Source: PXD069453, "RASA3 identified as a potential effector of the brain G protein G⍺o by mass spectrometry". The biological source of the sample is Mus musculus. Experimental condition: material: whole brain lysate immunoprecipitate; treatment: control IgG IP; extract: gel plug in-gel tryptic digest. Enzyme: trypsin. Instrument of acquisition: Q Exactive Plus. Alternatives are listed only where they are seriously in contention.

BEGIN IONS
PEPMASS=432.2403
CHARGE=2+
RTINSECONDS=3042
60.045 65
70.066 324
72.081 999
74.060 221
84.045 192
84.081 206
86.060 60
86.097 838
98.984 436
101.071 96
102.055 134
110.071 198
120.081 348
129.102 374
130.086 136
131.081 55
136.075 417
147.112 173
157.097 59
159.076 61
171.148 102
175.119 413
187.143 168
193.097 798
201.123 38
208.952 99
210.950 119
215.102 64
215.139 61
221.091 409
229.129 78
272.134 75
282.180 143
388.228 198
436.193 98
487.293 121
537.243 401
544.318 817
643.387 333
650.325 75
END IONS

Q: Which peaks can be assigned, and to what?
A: 72.081 imm V | 129.102 VG-CO internal | 136.075 imm Y | 157.097 VG internal | 175.119 y1 | 193.097 a2 | 221.091 b2 | 272.134 y2-NH3 | 388.228 y3 | 487.293 y4 | 544.318 y5 | 643.387 y6

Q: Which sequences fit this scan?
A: GYVGVVNR
Match confidence: near certain, 99%

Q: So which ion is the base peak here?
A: The ion imm V gives the peak at m/z 72.081; it corresponds to the immonium ion of valine.

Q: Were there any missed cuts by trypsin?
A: No, none.